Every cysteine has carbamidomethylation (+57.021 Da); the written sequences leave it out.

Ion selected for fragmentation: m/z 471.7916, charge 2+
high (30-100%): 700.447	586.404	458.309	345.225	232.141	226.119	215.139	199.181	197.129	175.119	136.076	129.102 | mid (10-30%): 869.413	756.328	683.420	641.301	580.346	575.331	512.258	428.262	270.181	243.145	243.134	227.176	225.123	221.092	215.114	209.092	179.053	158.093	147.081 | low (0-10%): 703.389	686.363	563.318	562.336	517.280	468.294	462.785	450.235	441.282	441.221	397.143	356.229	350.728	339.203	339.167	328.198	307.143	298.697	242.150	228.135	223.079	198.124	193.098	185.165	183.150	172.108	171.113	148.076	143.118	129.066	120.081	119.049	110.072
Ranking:
  ELNKLLGR 99%
PTMs: none
Calculated monoisotopic mass: 941.5658 Da
Precursor error: +3.0 ppm
Cleavages seen: 6 of 7
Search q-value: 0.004
Termini: one end was not made by the enzyme
Order not shown by the fragments: E1-L2
Assignments: 175.119 (y1), 232.141 (y2), 345.225 (y3), 458.309 (y4), 586.404 (y5), 700.447 (y6), 350.728 (y6++), 243.134 (b2), 158.093 (y1-NH3), 215.114 (y2-NH3), 328.198 (y3-NH3), 441.282 (y4-NH3), 683.420 (y6-NH3), 225.123 (b2-H2O), 339.167 (b3-H2O), 580.346 (b5-H2O), 215.139 (a2), 462.785 (precursor-H2O++), 143.118 (internal LG-CO), 171.113 (internal LG), 199.181 (internal LL-CO), 227.176 (internal LL), 228.135 (internal LN), 243.145 (internal NK), 356.229 (internal LNK)

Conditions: Derived from Mus musculus. The sample: strain: C57BL/6J; material: isolated lung alveolar type 2 cells; genotype: wild type (WT/CreERT). The protease used was trypsin. Precursors were fragmented using HCD; instrument: Q Exactive HF.